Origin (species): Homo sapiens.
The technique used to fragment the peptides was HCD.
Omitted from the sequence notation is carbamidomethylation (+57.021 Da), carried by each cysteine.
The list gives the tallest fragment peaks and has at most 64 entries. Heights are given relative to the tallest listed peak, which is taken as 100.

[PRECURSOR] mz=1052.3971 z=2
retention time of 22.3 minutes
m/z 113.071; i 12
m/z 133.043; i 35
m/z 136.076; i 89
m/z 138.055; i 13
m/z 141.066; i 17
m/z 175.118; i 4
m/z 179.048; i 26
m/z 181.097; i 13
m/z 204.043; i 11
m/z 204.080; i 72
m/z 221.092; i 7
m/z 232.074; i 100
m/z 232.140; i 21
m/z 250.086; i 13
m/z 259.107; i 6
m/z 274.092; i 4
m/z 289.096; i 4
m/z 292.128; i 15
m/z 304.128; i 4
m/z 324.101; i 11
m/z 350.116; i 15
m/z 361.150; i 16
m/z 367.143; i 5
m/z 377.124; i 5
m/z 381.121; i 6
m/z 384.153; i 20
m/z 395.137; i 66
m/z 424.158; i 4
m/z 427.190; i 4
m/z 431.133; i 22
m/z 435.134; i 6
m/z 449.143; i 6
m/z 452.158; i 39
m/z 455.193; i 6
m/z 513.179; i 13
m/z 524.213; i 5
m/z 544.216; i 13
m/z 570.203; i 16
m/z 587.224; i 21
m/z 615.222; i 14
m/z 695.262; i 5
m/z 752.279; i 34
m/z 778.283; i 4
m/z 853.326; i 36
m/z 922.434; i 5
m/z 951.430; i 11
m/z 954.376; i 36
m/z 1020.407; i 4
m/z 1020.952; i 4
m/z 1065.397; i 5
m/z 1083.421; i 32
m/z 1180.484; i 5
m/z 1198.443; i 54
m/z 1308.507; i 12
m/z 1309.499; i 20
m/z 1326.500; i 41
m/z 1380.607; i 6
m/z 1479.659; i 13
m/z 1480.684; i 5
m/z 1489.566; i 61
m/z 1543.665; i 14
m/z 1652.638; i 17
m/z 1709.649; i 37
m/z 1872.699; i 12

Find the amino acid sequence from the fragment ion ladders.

The precursor at m/z 1052.3971, charge 2+, has a neutral mass of 2102.780 Da.

y-ion ladder, read starting at the C-terminus, from H2O plus a proton (19.018):
y1 179.048: +160.030 = C(+57.02)
y2 250.086: +71.038 = A
y 695.262: +445.176 = a gap, not read here
y 752.279: +57.017 = G
y 853.326: +101.047 = T
y 954.376: +101.050 = T
y 1083.421: +129.045 = E
y 1198.443: +115.022 = D
y 1326.500: +128.057 = Q
y 1489.566: +163.066 = Y
y 1652.638: +163.072 = Y
y 1709.649: +57.011 = G
y 1872.699: +163.050 = Y
Going from the last y ion to the whole peptide (MH+): 231.09 = a gap, not read here

b series, read from the N-terminus, beginning at a proton (1.007):
b2 232.074: +231.067 = a gap that could be A + C(+57.02)
b3 395.137: +163.063 = Y
b4 452.158: +57.021 = G
b5 615.222: +163.064 = Y
b6 778.283: +163.061 = Y

From these steps alone: <gap 231.067>YGYYQDETTG<gap 445.176>AC.

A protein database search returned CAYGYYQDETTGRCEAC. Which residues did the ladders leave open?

C[+57.0215]A accounts for the 231.067 gap (calc. 231.068).
RC[+57.0215]E accounts for the 445.176 gap (calc. 445.174).
The peptide's calculated mass is 2102.777 Da.

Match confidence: 99%
Assignments:
232.07 → b_2
136.08 → Y immonium
204.08 → a_2
395.14 → b_3
1489.57 → y_12
1198.44 → y_10
1326.50 → y_11
452.16 → b_4
1709.65 → y_14
954.38 → y_8
853.33 → y_7
133.04 → a_1
752.28 → y_6
1083.42 → y_9
179.05 → y_1
587.22 → a_5
384.15 → internal YGY
1652.64 → y_13
292.13 → internal YQ
615.22 → b_5
250.09 → y_2
1872.70 → y_15
221.09 → internal YG
455.19 → internal YYQ
377.12 → b_3-H2O
1065.40 → y_9-H2O
695.26 → y_5
367.14 → a_3
778.28 → b_6